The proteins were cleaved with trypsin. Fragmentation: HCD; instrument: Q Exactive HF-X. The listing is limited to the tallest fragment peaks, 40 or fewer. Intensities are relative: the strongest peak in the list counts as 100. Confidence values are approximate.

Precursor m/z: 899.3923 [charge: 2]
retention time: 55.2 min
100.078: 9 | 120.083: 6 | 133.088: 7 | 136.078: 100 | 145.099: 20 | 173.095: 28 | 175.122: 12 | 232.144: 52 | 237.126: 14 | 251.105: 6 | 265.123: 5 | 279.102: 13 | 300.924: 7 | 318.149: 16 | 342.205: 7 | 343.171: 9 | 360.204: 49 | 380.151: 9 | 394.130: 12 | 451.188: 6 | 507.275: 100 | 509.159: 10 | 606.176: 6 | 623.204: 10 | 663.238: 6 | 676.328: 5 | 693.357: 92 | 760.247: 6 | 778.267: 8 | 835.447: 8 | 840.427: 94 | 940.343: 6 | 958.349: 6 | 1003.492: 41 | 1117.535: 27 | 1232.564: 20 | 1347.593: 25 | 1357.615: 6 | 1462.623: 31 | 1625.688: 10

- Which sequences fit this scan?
  ATYDDDNYFWFQGR (99%)

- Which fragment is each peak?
  y1 = 175.122, y2 = 232.144, y3 = 360.204, y4 = 507.275, y5 = 693.357, y6 = 840.427, y7 = 1003.492, y8 = 1117.535, y9 = 1232.564, y10 = 1347.593, y11 = 1462.623, y12 = 1625.688, b2 = 173.095, b4 = 451.188, b8 = 958.349, y5-NH3 = 676.328, b3-H2O = 318.149, b6-H2O = 663.238, b7-NH3 = 778.267, b8-H2O = 940.343, a2 = 145.099, TY-CO internal = 237.126, YD-CO internal = 251.105, TY internal = 265.123, YD internal = 279.102, TYD internal = 380.151, YDD internal = 394.130, YDDD internal = 509.159, imm. F = 120.083, imm. Y = 136.078